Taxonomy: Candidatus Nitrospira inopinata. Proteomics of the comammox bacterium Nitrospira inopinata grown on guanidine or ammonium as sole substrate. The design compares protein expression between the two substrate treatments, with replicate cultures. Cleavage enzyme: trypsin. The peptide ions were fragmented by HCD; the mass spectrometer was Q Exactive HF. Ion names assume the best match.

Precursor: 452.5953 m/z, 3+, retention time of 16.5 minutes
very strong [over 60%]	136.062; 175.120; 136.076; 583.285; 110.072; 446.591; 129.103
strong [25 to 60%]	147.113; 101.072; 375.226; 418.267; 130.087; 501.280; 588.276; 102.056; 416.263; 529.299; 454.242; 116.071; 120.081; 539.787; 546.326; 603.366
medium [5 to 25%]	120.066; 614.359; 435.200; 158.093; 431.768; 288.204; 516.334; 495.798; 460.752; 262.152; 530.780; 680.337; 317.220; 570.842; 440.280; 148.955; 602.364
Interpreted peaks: [(147.113, "y1 +K"), (317.220, "y3 +GI"), (418.267, "y4 +T"), (546.326, "y5 +Q"), (570.842, "y10++"), (614.359, "y11++ +S"), (129.103, "y1-H2O"), (130.087, "y1-NH3"), (529.299, "y5-NH3"), (454.242, "b4-NH3"), (583.285, "b5-NH3"), (680.337, "b6-NH3"), (460.752, "b8-H2O++"), (539.787, "b10-H2O++"), (101.072, "a1"), (446.591, "precursor-H2O+++"), (102.056, "imm(E)")]
First choice: QSVREPLQTGIK, firm, 99%
Mods: none
Formula: C58H102N18O19
Precursor mass error: +5.3 ppm
Share of listed intensity explained: 45%
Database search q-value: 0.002
From protein: ATP synthase subunit alpha (atpA, A0A0S4KSK2)
Position in protein: 140-151
Species: Candidatus Nitrospira
Measured neutral mass: 1354.764 Da